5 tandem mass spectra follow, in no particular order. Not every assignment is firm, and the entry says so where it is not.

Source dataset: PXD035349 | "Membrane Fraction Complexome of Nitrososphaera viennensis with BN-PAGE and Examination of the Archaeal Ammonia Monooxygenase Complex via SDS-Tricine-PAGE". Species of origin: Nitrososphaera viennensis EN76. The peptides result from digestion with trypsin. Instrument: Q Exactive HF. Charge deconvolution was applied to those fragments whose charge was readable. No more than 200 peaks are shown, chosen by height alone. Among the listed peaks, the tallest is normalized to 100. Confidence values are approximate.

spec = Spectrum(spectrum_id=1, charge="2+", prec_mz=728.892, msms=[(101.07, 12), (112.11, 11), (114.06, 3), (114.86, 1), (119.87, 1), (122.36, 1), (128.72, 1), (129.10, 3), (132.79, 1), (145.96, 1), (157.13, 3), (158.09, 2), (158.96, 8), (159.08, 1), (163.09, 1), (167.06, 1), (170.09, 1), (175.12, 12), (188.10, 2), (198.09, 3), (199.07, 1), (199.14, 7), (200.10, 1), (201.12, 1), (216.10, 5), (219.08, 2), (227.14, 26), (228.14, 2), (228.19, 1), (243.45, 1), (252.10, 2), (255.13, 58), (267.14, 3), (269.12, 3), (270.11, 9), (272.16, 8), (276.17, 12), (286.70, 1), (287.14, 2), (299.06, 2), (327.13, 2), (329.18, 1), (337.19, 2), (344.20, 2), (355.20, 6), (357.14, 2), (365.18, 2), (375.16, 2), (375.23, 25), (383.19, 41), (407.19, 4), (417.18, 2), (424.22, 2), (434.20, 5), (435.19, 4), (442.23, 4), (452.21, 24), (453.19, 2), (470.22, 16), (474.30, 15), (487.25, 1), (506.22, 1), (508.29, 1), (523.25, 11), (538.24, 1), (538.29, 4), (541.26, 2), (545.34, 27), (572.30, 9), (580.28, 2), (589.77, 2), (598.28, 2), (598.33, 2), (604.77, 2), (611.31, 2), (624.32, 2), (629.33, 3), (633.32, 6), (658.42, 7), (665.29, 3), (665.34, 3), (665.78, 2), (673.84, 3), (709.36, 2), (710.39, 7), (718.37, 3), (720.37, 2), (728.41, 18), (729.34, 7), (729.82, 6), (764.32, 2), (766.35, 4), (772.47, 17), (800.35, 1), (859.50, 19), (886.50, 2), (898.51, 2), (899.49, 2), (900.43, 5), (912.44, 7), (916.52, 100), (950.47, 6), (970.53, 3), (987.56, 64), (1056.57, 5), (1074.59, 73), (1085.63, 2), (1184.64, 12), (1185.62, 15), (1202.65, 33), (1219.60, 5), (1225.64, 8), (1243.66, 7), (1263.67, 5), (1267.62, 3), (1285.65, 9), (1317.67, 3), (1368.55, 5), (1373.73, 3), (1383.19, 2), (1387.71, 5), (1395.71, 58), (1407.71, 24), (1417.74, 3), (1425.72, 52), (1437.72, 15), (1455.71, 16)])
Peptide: [Delta:H(2)C(2)]-IDQSAGSNIAVVTR, probability 85%
Intensity explained: 63% | Source protein: Uncharacterized protein (NVIE_001500, A0A060HFG1) | Protein positions: 302-315
Peak labels: 175.12 = y(1), 276.17 = y(2), 375.23 = y(3), 474.30 = y(4), 545.34 = y(5), 658.42 = y(6), 772.47 = y(7), 859.50 = y(8), 916.52 = y(9), 987.56 = y(10), 1074.59 = y(11), 1202.65 = y(12), 1317.67 = y(13), 255.13 = b(2), 383.19 = b(3), 470.22 = b(4), 541.26 = b(5), 598.28 = b(6), 912.44 = b(9), 158.09 = y(1)-NH3, 898.51 = y(9)-H2O, 899.49 = y(9)-NH3, 970.53 = y(10)-NH3, 1056.57 = y(11)-H2O, 1184.64 = y(12)-H2O, 1185.62 = y(12)-NH3, 365.18 = b(3)-H2O, 452.21 = b(4)-H2O, 453.19 = b(4)-NH3, 523.25 = b(5)-H2O, 580.28 = b(6)-H2O, 112.11 = a(1), 227.14 = a(2), 355.20 = a(3), 442.23 = a(4), 720.37 = prec-NH3++, 159.08 = internal SA, 188.10 = internal QS-CO, 198.09 = internal QS-H2O, 199.14 = internal VV, 201.12 = internal VT, 216.10 = internal QS, 269.12 = internal QSA-H2O, 287.14 = internal QSA, 101.07 = imm. Q, 228.14 = a(2) M+1

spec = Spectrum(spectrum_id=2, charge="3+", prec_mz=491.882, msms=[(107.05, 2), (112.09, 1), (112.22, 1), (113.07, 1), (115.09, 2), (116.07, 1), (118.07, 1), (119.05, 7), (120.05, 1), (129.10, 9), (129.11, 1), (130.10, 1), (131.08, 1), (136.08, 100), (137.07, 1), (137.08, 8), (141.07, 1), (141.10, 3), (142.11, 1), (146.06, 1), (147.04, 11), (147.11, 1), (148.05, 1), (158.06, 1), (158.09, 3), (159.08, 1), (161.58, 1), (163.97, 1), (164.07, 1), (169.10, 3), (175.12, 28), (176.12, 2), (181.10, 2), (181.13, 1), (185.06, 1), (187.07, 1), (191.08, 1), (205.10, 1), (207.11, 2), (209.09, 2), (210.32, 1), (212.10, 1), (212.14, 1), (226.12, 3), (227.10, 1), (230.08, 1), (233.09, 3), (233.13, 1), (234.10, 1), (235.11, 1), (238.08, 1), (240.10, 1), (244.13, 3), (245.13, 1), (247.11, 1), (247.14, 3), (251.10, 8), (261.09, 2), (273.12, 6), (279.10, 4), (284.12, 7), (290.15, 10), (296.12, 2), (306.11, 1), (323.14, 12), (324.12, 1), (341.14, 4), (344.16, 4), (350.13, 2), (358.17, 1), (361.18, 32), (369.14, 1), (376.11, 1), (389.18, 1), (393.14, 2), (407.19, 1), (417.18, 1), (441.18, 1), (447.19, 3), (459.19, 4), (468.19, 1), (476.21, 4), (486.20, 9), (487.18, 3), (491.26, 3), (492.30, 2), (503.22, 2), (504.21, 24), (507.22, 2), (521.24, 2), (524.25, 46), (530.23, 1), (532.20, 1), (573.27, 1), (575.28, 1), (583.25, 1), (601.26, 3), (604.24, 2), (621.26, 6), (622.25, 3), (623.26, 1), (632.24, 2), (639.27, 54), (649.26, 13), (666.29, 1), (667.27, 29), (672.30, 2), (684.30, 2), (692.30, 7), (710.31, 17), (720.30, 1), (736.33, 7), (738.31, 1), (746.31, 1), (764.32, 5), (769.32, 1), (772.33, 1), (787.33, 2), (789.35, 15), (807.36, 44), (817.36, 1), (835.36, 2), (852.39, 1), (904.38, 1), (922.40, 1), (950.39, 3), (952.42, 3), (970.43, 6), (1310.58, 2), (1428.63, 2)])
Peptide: YN[Ammonia-loss]DKYPADYADR, probability 30%
Peak labels: 175.12 = y(1), 290.15 = y(2), 361.18 = y(3), 181.10 = y(3)++, 524.25 = y(4), 639.27 = y(5), 710.31 = y(6), 807.36 = y(7), 970.43 = y(8), 1310.58 = y(11), 261.09 = b(2), 376.11 = b(3), 504.21 = b(4), 667.27 = b(5), 764.32 = b(6), 835.36 = b(7), 950.39 = b(8), 158.09 = y(1)-NH3, 273.12 = y(2)-NH3, 344.16 = y(3)-NH3, 507.22 = y(4)-NH3, 621.26 = y(5)-H2O, 622.25 = y(5)-NH3, 692.30 = y(6)-H2O, 789.35 = y(7)-H2O, 952.42 = y(8)-H2O, 487.18 = b(4)-NH3, 649.26 = b(5)-H2O, 746.31 = b(6)-H2O, 817.36 = b(7)-H2O, 233.09 = a(2), 476.21 = a(4), 736.33 = a(6), 922.40 = a(8), 141.10 = internal PA-CO, 159.08 = internal AD-CO, 169.10 = internal PA, 187.07 = internal AD, 207.11 = internal YA-CO, 235.11 = internal YA, 244.13 = internal DK, 251.10 = internal DY-CO, 279.10 = internal DY, 284.12 = internal PAD, 341.14 = internal N[Ammonia-loss]DK, 350.13 = internal ADY, 407.19 = internal DKY, 447.19 = internal YPAD, 112.09 = imm. R-NH3, 129.11 = imm. R, 136.08 = imm. Y, 137.08 = imm. Y M+1, 142.11 = internal PA-CO M+1, 176.12 = y(1) M+1, 234.10 = a(2) M+1

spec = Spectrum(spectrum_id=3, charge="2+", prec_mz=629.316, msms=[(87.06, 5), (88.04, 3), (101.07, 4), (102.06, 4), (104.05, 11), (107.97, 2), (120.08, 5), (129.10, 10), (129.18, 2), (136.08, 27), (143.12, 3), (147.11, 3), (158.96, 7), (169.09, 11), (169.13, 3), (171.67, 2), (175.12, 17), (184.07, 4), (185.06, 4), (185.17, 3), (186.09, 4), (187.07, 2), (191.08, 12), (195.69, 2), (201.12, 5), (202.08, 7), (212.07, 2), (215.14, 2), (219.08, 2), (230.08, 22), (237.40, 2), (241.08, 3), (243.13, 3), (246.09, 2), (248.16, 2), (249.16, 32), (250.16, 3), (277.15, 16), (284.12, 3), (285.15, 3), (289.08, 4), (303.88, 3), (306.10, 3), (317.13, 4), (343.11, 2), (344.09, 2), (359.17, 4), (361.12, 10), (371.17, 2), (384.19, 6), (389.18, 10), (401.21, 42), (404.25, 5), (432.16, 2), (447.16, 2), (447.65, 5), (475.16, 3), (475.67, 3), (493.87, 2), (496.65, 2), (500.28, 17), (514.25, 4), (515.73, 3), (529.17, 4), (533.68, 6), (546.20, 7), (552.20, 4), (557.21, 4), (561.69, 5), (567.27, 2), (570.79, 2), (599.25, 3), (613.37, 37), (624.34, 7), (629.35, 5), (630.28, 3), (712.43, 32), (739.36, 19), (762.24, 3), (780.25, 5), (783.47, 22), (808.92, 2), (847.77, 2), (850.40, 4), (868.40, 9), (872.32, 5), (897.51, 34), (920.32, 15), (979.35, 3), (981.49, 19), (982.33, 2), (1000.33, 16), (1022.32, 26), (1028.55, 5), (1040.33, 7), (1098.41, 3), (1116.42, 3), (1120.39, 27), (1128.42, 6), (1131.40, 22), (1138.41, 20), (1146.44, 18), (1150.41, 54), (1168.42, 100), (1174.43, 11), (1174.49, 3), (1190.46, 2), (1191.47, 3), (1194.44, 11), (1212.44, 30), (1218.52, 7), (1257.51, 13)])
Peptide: NDMNAVLVPER, probability 99%
Intensity explained: 29% | Source protein: Uncharacterized protein (NVIE_001500, A0A060HFG1) | Protein positions: 27-37 | Specificity: one end was not made by the enzyme
Peak labels: 175.12 = y(1), 401.21 = y(3), 500.28 = y(4), 613.37 = y(5), 712.43 = y(6), 783.47 = y(7), 897.51 = y(8), 1028.55 = y(9), 230.08 = b(2), 361.12 = b(3), 475.16 = b(4), 546.20 = b(5), 384.19 = y(3)-NH3, 212.07 = b(2)-H2O, 343.11 = b(3)-H2O, 344.09 = b(3)-NH3, 529.17 = b(5)-NH3, 87.06 = a(1), 202.08 = a(2), 447.16 = a(4), 285.15 = internal NAV, 317.13 = internal MNA, 432.16 = internal DMNA, 88.04 = imm. D, 102.06 = imm. E, 104.05 = imm. M

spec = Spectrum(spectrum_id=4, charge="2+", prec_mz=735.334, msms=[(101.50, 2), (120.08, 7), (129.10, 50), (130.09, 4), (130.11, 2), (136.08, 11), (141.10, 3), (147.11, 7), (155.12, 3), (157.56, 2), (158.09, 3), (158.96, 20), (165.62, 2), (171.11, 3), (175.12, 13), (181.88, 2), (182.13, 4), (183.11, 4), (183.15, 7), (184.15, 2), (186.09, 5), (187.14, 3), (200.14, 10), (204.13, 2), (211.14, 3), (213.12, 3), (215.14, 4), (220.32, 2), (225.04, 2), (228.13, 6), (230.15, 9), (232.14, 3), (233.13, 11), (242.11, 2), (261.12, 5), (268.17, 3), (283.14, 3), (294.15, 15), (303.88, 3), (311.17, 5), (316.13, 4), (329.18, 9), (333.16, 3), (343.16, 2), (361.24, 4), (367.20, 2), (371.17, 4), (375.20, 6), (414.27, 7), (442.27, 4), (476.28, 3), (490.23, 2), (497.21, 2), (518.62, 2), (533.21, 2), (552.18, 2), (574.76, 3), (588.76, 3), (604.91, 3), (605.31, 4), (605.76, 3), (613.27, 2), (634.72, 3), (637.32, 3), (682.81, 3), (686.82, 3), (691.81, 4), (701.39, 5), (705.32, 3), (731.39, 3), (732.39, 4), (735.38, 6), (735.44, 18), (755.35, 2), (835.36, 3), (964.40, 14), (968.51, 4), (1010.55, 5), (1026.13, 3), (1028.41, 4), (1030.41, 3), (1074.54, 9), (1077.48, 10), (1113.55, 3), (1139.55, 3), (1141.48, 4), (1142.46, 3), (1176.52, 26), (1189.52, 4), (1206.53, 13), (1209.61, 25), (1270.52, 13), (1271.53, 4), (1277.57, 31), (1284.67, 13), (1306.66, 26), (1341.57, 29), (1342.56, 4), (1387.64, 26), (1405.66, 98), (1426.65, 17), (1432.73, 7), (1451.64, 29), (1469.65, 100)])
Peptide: KAEIESFFSDM[Oxidation]K + a sodium ion in place of a proton (+21.982 Da) (site open), probability 90%
Source protein: Putative iron/lead transporter (NVIE_013460, A0A060HJ83) | Protein positions: 189-200
Peak labels: 147.11 = y(1), 294.15 = y(2), 1028.41 = y(8), 1141.48 = y(9), 1270.52 = y(10), 1341.57 = y(11), 200.14 = b(2), 329.18 = b(3), 442.27 = b(4), 1176.52 = b(10), 588.76 = b(10)++, 129.10 = y(1)-H2O, 130.09 = y(1)-NH3, 230.15 = y(2)-CH4SO, 964.40 = y(8)-CH4SO, 1077.48 = y(9)-CH4SO, 1206.53 = y(10)-CH4SO, 1277.57 = y(11)-CH4SO, 182.13 = b(2)-H2O, 183.11 = b(2)-NH3, 311.17 = b(3)-H2O, 414.27 = a(4), 1469.65 = prec, 120.08 = imm. F, 130.11 = y(1)-H2O M+1, 1271.53 = y(10) M+1, 1342.56 = y(11) M+1

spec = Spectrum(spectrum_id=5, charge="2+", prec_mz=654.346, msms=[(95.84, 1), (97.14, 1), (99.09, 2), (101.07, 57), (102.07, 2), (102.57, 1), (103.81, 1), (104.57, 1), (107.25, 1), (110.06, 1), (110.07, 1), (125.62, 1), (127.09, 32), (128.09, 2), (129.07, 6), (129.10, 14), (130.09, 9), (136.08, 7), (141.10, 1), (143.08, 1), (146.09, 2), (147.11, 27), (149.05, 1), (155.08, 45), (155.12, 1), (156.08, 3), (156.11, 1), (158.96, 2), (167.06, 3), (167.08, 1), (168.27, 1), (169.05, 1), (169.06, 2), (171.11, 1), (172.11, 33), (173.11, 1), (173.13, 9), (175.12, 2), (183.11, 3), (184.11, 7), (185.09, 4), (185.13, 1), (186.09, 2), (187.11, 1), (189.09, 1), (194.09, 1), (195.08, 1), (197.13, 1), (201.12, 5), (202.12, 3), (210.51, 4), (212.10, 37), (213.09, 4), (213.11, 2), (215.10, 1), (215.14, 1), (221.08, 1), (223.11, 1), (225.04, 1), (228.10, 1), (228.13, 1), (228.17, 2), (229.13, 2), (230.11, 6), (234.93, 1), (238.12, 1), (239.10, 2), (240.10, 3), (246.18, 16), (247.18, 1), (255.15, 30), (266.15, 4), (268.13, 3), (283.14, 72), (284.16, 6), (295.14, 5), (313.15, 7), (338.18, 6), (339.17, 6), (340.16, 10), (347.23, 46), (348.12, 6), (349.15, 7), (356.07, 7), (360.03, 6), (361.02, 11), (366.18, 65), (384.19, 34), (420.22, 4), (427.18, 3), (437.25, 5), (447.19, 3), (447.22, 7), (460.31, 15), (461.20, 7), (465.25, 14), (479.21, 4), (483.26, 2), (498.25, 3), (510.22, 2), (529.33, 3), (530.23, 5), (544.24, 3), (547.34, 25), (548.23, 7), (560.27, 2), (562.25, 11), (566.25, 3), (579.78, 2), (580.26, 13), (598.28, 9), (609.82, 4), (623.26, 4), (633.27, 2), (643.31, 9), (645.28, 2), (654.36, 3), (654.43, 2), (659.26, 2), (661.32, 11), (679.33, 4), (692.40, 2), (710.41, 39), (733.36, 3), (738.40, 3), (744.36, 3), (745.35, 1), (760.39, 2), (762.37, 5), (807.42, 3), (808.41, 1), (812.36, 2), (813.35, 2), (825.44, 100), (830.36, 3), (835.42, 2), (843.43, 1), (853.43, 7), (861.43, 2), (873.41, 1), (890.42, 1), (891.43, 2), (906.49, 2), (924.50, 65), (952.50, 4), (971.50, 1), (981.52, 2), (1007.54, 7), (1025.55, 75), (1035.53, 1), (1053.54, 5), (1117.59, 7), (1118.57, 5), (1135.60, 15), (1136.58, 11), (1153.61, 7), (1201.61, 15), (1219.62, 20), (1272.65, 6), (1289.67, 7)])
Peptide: [Delta:H(2)C(2)]-AGQTVDYSITVK, probability 90%
Intensity explained: 69% | Source protein: Ammonia monooxygenase subunit B (amoB, A0A060HVN7) | Protein positions: 107-118
Peak labels: 147.11 = y(1), 246.18 = y(2), 347.23 = y(3), 460.31 = y(4), 547.34 = y(5), 710.41 = y(6), 825.44 = y(7), 924.50 = y(8), 1025.55 = y(9), 1153.61 = y(10), 155.08 = b(2), 283.14 = b(3), 384.19 = b(4), 483.26 = b(5), 598.28 = b(6), 129.10 = y(1)-H2O, 130.09 = y(1)-NH3, 228.17 = y(2)-H2O, 529.33 = y(5)-H2O, 692.40 = y(6)-H2O, 807.42 = y(7)-H2O, 808.41 = y(7)-NH3, 906.49 = y(8)-H2O, 1007.54 = y(9)-H2O, 1135.60 = y(10)-H2O, 1136.58 = y(10)-NH3, 366.18 = b(4)-H2O, 465.25 = b(5)-H2O, 830.36 = b(8)-H2O, 127.09 = a(2), 255.15 = a(3), 173.13 = internal TV-CO, 183.11 = internal TV-H2O, 186.09 = internal GQ, 187.11 = internal VD-CO, 197.13 = internal IT-H2O, 201.12 = internal TV, 202.12 = internal QT-CO, 212.10 = internal QT-H2O, 215.10 = internal VD, 215.14 = internal IT, 230.11 = internal QT, 479.21 = internal TVDY, 101.07 = imm. Q, 136.08 = imm. Y, 102.07 = imm. Q M+1, 128.09 = a(2) M+1, 156.08 = b(2) M+1, 213.11 = internal QT-H2O M+1, 247.18 = y(2) M+1